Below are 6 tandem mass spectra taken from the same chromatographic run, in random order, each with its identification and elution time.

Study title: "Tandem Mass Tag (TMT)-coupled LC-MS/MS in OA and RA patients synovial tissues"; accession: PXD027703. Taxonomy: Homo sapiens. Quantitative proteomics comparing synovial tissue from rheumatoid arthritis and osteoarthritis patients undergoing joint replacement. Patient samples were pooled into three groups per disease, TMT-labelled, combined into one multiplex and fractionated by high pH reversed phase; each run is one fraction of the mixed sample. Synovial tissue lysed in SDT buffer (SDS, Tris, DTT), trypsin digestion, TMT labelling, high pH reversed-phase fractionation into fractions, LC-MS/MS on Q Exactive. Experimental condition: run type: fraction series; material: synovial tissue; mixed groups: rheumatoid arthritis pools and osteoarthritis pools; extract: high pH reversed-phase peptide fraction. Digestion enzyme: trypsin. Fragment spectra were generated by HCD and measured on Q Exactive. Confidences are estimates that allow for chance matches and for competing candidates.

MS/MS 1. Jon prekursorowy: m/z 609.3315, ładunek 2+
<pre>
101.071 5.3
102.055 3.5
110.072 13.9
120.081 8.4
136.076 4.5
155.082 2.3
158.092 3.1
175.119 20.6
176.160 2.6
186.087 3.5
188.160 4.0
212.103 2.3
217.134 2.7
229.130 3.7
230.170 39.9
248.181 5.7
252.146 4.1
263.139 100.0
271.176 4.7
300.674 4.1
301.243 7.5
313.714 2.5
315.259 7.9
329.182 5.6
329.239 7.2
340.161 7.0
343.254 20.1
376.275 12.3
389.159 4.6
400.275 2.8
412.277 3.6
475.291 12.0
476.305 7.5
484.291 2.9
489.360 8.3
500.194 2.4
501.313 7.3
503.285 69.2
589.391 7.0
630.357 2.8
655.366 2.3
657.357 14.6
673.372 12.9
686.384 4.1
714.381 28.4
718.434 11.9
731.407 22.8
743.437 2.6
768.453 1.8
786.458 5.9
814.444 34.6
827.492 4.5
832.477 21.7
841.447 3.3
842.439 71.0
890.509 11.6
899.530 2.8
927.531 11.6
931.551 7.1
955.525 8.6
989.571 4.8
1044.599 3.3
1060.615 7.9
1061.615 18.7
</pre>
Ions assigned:
- imm Q, 101.071
- imm F, 120.081
- internal-PG, 155.082
- internal-GQ-CO, 158.092
- internal-GQ, 186.087
- internal-PGG, 212.103
- cleaved tag, 230.170
- y2, 263.139
- a1, 315.259
- internal-PGGQ, 340.161
- b1, 343.254
- a2, 475.291
- b2, 503.285
- b4, 657.357
- a5, 686.384
- b5, 714.381
- a6, 814.444
- b6, 842.439
- a7, 927.531
- b7, 955.525
Possible sequences:
  [+229.1629]-LC[+57.0215]PGGQLPF, probability 99%
Elution time: 45.5 minutes

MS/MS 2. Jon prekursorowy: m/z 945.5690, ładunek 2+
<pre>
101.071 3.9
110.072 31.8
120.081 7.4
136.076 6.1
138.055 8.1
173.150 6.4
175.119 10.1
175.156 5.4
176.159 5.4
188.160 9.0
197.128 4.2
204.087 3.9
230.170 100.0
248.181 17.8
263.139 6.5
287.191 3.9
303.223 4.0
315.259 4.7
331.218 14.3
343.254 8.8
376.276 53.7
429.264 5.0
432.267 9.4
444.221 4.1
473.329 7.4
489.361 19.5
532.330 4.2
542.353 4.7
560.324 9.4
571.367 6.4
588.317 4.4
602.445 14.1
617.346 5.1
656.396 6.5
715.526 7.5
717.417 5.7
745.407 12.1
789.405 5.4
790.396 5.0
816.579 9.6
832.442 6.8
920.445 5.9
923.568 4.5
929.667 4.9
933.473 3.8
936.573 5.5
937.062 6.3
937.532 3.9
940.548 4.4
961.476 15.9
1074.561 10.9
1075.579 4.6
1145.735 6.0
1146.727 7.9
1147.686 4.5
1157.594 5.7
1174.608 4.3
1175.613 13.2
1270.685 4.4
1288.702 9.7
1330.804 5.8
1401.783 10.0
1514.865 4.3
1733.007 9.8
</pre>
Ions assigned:
- imm Q, 101.071
- cleaved tag, 230.170
- a1, 303.223
- b1, 331.218
- y1, 376.276
- b2, 432.267
- y2, 489.361
- a3, 532.330
- b3, 560.324
- y3, 602.445
- b4, 617.346
- y4, 715.526
- b5, 745.407
- y5, 816.579
- b6, 832.442
- y6, 929.667
- p-H2O(2+), 936.573
- p-NH3(2+), 937.062
- b7, 961.476
- b8, 1074.561
- y8, 1145.735
- b9-H2O, 1157.594
- b9, 1175.613
- b10-H2O, 1270.685
- b10, 1288.702
- y10, 1330.804
- b11, 1401.783
- b12, 1514.865
Possible sequences:
  [+229.1629]-TTQGQSELTLLLK[+229.1629], probability 99%
Elution time: 45.8 minutes

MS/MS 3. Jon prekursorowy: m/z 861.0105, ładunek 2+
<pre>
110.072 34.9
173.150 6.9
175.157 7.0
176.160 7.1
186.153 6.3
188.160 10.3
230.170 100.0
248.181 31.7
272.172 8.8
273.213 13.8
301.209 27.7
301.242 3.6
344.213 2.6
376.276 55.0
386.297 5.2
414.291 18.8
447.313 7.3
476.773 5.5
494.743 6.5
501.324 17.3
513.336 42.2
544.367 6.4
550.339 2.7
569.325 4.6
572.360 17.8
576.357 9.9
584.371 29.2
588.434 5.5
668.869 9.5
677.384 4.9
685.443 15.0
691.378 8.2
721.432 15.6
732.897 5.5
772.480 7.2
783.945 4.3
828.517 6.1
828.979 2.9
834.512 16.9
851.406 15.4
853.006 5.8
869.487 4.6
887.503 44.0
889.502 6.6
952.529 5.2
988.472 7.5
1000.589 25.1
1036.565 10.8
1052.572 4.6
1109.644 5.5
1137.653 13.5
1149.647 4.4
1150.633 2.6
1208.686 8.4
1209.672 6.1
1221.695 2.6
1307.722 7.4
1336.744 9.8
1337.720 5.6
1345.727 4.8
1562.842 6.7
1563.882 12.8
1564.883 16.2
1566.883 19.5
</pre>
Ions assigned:
- imm H, 110.072
- cleaved tag, 230.170
- a1, 273.213
- b1, 301.209
- y1, 376.276
- a2, 386.297
- b2, 414.291
- b3, 501.324
- y2, 513.336
- a4, 544.367
- b9(2+), 569.325
- b4, 572.360
- y3, 584.371
- b5, 685.443
- y4, 721.432
- b6, 772.480
- y5, 834.512
- b7-H2O, 869.487
- b7, 887.503
- b8, 1000.589
- y7, 1036.565
- a9, 1109.644
- b9, 1137.653
- y8, 1149.647
- b10, 1208.686
- y10, 1307.722
- b11, 1345.727
Possible sequences:
  [+229.1629]-ALSALSDLHAHK[+229.1629], probability 99%
Elution time: 31.3 minutes

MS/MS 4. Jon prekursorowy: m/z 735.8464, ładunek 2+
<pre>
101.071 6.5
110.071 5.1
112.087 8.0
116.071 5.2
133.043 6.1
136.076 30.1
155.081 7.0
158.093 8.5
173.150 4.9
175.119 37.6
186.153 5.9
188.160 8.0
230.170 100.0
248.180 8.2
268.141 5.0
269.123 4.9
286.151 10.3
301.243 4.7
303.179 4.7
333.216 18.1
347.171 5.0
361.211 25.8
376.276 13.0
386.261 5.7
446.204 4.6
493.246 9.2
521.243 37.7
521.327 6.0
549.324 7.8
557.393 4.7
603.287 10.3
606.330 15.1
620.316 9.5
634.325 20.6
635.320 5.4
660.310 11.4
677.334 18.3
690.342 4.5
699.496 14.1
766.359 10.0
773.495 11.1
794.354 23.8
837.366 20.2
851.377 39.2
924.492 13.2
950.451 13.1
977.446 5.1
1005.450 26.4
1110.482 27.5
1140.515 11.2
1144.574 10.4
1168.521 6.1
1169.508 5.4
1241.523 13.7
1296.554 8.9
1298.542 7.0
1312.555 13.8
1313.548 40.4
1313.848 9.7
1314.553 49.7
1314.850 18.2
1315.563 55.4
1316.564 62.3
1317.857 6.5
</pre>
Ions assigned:
- imm Q, 101.071
- imm R-NH3, 112.087
- imm C(cam), 133.043
- imm Y, 136.076
- internal-GP, 155.081
- y1-NH3, 158.093
- y1, 175.119
- cleaved tag, 230.170
- y2-NH3, 286.151
- y2, 303.179
- a1, 333.216
- b1, 361.211
- internal-PGYQ, 446.204
- a2, 493.246
- b2, 521.243
- y5-NH3, 603.287
- a3, 606.330
- y5, 620.316
- b3, 634.325
- y6-NH3, 660.310
- y6, 677.334
- a4, 766.359
- b4, 794.354
- y7, 837.366
- b5, 851.377
- y8, 950.451
- b7, 1005.450
- y9, 1110.482
- a8, 1140.515
- b8, 1168.521
Possible sequences:
  [+229.1629]-MC[+57.0215]IC[+57.0215]GPGYQR, probability 99%
Elution time: 27.2 minutes

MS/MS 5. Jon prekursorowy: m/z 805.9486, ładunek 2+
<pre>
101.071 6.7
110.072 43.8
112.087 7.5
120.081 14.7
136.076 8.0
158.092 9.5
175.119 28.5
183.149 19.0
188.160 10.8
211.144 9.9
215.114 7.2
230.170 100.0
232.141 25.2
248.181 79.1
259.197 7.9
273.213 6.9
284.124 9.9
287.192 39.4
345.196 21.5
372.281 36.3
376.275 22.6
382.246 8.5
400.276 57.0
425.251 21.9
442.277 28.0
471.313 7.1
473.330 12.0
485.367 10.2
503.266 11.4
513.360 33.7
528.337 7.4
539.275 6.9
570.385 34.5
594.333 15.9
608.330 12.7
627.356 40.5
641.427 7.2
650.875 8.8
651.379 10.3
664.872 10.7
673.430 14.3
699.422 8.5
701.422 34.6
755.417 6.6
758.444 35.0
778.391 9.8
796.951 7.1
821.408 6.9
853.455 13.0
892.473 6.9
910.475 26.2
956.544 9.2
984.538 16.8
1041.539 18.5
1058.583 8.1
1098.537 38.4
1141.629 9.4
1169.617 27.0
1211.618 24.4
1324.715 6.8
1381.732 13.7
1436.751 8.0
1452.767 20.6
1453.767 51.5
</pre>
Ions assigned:
- imm Q, 101.071
- imm R-NH3, 112.087
- y1-NH3, 158.092
- y1, 175.119
- internal-PL-CO, 183.149
- internal-PL, 211.144
- y2-NH3, 215.114
- cleaved tag, 230.170
- y2, 232.141
- a1, 259.197
- internal-GPE, 284.124
- b1, 287.192
- a2, 372.281
- b2, 400.276
- y4-NH3, 425.251
- y4, 442.277
- a3, 485.367
- b3, 513.360
- b4, 570.385
- y6, 627.356
- a5, 673.430
- b5, 701.422
- b6, 758.444
- p-H2O(2+), 796.951
- y8, 853.455
- y9, 910.475
- a8, 956.544
- b8, 984.538
- y11, 1098.537
- a10, 1141.629
- b10, 1169.617
- y12, 1211.618
- y13, 1324.715
Possible sequences:
  [+229.1629]-GLLGMGPEGQPLGR, probability 99%
Elution time: 36.9 minutes

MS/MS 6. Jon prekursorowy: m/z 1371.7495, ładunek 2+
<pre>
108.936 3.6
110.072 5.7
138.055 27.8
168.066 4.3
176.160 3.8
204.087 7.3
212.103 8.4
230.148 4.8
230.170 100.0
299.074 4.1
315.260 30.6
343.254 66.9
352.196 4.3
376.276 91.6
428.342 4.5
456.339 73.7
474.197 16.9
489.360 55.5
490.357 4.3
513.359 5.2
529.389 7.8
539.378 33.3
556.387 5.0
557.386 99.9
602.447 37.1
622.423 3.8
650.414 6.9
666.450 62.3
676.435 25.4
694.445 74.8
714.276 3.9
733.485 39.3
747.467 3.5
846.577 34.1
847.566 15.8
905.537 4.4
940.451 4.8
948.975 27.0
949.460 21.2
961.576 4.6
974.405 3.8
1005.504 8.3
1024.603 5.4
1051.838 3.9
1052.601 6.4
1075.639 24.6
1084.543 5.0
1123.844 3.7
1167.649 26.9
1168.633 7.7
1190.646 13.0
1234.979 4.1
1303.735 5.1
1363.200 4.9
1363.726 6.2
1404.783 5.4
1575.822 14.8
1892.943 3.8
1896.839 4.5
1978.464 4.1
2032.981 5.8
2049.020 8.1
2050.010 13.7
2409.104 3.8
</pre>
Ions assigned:
- imm H, 110.072
- internal-PN, 212.103
- cleaved tag, 230.170
- a1, 315.260
- b1, 343.254
- internal-ITH, 352.196
- y1, 376.276
- a2, 428.342
- b2, 456.339
- internal-PNFN[+0.9840], 474.197
- y2, 489.360
- a3, 529.389
- b3-H2O, 539.378
- b3, 557.386
- y3, 602.447
- a4, 666.450
- b4-H2O, 676.435
- b4, 694.445
- y4, 733.485
- y5, 846.577
- b6, 905.537
- b15-NH3(2+), 940.451
- b15(2+), 948.975
- y6, 961.576
- b16(2+), 1005.504
- b7, 1052.601
- y7, 1075.639
- y17-H2O(2+), 1084.543
- b8, 1167.649
- y8, 1190.646
- y9, 1303.735
- y10, 1404.783
- y16, 2049.020
- y16 M+1, 2050.010
Possible sequences:
  [+229.1629]-IITHPNFN[+0.9840]GNTLDNDIMLIK[+229.1629], probability 95%
Elution time: 49.6 minutes